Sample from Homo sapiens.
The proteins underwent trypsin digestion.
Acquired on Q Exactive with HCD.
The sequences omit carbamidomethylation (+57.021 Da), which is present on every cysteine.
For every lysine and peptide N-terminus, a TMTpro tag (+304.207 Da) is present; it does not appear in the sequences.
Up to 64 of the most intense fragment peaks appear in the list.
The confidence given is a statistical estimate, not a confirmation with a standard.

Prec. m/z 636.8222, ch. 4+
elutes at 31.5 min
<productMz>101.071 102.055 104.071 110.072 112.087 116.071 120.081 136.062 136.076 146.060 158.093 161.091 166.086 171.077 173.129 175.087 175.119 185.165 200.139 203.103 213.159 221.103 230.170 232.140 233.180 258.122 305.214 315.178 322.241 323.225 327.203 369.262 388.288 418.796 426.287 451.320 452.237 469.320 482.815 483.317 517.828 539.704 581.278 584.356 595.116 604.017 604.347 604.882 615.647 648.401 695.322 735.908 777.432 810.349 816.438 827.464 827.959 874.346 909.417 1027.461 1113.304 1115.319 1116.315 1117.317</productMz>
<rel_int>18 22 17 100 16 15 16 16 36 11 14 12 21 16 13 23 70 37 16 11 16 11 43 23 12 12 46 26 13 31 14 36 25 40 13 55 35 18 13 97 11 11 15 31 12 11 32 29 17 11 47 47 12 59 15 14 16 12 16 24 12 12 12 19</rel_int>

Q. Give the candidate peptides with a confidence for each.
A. KVEW(ox)TSDTVDNEHM(ox)GR
Est. probability: 85%

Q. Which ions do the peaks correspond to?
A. 102.055 is immonium E, 110.072 is immonium H, 112.087 is immonium R-NH3, 158.093 is y1-NH3, 175.119 is y1, 232.140 is y2, 305.214 is tag ion, 315.178 is y3-CH4SO, 369.262 is b1++, 418.796 is b2++, 452.237 is y4-CH4SO, 483.317 is b3++, 581.278 is y5-CH4SO, 584.356 is b4++, 695.322 is y6-CH4SO, 735.908 is b7++, 777.432 is b8-H2O++, 810.349 is y7-CH4SO, 874.346 is y7, 909.417 is y8-CH4SO